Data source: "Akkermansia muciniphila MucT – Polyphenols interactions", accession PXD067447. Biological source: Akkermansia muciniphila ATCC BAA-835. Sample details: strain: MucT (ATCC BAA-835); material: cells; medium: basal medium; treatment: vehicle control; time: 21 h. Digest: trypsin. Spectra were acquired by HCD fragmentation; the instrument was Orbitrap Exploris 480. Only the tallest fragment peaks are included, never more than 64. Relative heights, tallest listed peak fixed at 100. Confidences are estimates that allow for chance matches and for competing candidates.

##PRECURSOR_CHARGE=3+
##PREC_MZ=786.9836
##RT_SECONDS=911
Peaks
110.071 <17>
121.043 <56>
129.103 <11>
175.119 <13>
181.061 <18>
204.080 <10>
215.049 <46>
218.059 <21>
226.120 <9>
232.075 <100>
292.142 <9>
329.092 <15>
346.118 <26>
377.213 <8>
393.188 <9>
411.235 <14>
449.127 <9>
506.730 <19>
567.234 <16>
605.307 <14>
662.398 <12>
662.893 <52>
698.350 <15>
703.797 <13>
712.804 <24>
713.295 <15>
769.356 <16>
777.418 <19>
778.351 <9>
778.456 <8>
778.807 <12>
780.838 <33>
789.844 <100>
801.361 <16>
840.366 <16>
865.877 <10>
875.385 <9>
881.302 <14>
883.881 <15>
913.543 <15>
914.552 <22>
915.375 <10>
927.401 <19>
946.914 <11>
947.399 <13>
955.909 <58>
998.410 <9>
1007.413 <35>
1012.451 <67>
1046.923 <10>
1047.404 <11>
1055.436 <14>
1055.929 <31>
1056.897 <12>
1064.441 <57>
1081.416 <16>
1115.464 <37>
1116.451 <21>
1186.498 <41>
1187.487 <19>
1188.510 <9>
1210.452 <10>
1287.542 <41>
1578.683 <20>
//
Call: CQNCGSSTPGHTACPNCGTYTTR (99%)
Modified residues: none | Chemical formula: C91H143N31O35S4 | Calculated monoisotopic mass: 2357.9246 Da | Error: +1.9 ppm | Explained intensity: 69% | Source protein: Large ribosomal subunit protein bL32 (rpmF, B2UMG0) | Position in protein: 30-52 | Measured neutral mass: 2357.929 Da | Residues the ladder does not order: C1-Q2, P9-G10, P15-N16, G18-Y20
Peak labels: 110.071 immonium H; 175.119 y1; 204.080 a2; 215.049 b2-NH3; 218.059 NC internal; 232.075 b2; 292.142 PGH internal; 329.092 b3-NH3; 346.118 b3; 377.213 y3; 393.188 TPGH internal; 449.127 b4; 506.730 y9²⁺; 567.234 PGHTAC internal; 698.350 y6; 703.797 y13-H2O²⁺; 712.804 y13²⁺; 780.838 y15-H2O²⁺; 789.844 y15²⁺; 801.361 y7; 840.366 y16²⁺; 883.881 y17²⁺; 927.401 y18²⁺; 946.914 y19-H2O²⁺; 947.399 y19-NH3²⁺; 955.909 y19²⁺; 998.410 y20-H2O²⁺; 1007.413 y20²⁺; 1012.451 y9; 1055.436 y21-H2O²⁺; 1055.929 y21-NH3²⁺; 1064.441 y21²⁺; 1115.464 y10; 1186.498 y11; 1287.542 y12; 1578.683 y15